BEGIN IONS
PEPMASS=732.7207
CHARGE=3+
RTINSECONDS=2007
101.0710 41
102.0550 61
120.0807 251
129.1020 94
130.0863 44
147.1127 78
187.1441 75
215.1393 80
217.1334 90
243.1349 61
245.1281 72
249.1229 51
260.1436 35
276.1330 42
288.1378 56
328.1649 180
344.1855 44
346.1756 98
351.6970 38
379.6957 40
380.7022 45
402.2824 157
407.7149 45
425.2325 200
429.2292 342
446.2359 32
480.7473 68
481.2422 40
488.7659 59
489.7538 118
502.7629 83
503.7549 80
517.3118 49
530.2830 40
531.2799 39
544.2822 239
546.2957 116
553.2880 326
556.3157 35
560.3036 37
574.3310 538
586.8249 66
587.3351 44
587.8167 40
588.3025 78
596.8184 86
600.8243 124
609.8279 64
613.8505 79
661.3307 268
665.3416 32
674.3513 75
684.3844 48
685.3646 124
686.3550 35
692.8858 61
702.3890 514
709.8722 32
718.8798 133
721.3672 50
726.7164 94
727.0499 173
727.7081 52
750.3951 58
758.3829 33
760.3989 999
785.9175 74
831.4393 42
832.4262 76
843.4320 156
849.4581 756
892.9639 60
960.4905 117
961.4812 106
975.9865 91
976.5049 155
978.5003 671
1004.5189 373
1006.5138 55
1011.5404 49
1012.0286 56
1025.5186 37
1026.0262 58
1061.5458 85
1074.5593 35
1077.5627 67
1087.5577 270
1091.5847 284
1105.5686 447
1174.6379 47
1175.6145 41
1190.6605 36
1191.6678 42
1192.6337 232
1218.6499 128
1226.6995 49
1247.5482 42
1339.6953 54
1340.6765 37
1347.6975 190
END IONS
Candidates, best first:
1. FERVEVPFTLEFQGDRVK 99%
Elemental formula: C101H154N26O29
Calculated monoisotopic mass: 2195.1375 Da
Precursor mass error: +1.3 ppm
Explained intensity: 85%
Backbone bonds with an ion: 13 of 17
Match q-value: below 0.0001
Observed mass: 2195.140 Da
Stretches of unproven order: F1-E5
Explained peaks: 101.0710 imm(Q); 102.0550 imm(E); 120.0807 imm(F); 129.1020 y1-18; 130.0863 y1-17; 147.1127 y1; 187.1441 int. TL-28; 215.1393 int. TL; 217.1334 int. PF-28; 243.1349 int. LE; 245.1281 int. PF; 249.1229 a2; 276.1330 int. FQ; 328.1649 int. PFT-18; 346.1756 int. PFT; 351.6970 y6^2; 380.7022 b6^2; 402.2824 y3; 425.2325 y7^2; 429.2292 b7^2; 480.7473 y8-18^2; 481.2422 y8-17^2; 489.7538 y8^2; 502.7629 b8^2; 517.3118 y4; 544.2822 b9-18^2; 546.2957 y9^2; 553.2880 b9^2; 556.3157 y5-18; 574.3310 y5; 587.8167 y10-18^2; 588.3025 y10-17^2; 596.8184 y10^2; 600.8243 b10-18^2; 609.8279 b10^2; 661.3307 b5; 665.3416 b11-18^2; 674.3513 b11^2; 684.3844 y6-18; 685.3646 y6-17; 702.3890 y6; 709.8722 y12-18^2; 718.8798 y12^2; 726.7164 precursor-18^3; 727.0499 precursor-17^3; 760.3989 b6; 831.4393 y7-18; 832.4262 y7-17; 849.4581 y7; 960.4905 y8-18; 961.4812 y8-17; 975.9865 b16^2; 978.5003 y8; 1004.5189 b8; 1025.5186 b17^2; 1026.0262 b17^2 M+1; 1074.5593 y9-17; 1087.5577 b9-18; 1091.5847 y9; 1105.5686 b9; 1175.6145 y10-17; 1190.6605 a10; 1191.6678 a10 M+1; 1192.6337 y10; 1218.6499 b10; 1339.6953 y11; 1347.6975 b11

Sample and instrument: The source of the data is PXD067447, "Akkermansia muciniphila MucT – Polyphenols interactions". Sample source (organism): Akkermansia muciniphila ATCC BAA-835. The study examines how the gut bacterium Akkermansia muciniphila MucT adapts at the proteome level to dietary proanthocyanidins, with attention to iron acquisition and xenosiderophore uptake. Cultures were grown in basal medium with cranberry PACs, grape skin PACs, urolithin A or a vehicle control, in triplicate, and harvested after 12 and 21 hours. Recorded for this sample: strain: MucT (ATCC BAA-835); material: cells; medium: basal medium; treatment: vehicle control; time: 12 h. The sample was digested using trypsin. Recorded with HCD fragmentation (instrument: Orbitrap Exploris 480).